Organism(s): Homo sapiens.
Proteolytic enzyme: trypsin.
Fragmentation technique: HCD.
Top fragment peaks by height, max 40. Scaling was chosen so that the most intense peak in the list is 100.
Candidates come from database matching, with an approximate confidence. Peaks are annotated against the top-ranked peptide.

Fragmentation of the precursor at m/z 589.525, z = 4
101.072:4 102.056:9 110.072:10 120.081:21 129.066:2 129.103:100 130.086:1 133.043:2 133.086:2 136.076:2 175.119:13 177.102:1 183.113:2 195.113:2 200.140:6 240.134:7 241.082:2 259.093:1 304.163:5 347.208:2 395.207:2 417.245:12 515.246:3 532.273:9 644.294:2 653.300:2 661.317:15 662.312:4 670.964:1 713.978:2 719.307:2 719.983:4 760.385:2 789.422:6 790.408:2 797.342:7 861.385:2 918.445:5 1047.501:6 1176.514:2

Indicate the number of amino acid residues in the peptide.
It has 19 residues.

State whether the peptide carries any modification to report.
Yes. To be listed: carbamidomethylation on C8.

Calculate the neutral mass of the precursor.
Mass (neutral) 2354.071 Da, computed as (m/z − 1.00728) × 4.

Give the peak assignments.
175.119 -> y1, 304.163 -> y2, 417.245 -> y3, 532.273 -> y4, 661.317 -> y5, 789.422 -> y6, 395.207 -> y6^2, 918.445 -> y7, 1047.501 -> y8, 1176.514 -> y9, 797.342 -> y12^2, 861.385 -> y13^2, 200.140 -> b2, 347.208 -> b3, 719.307 -> b12^2, 515.246 -> y4-17, 644.294 -> y5-17, 183.113 -> b2-17, 241.082 -> internal-EE-18, 259.093 -> internal-EE, 101.072 -> Imm-Q, 102.056 -> Imm-E, 120.081 -> Imm-F, 133.043 -> Imm-C(cam)

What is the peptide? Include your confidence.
{"AKFGTEKC(cam)EQEEEKEDLER": 0.98}

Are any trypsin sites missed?
3, namely after K2, K7 and K14.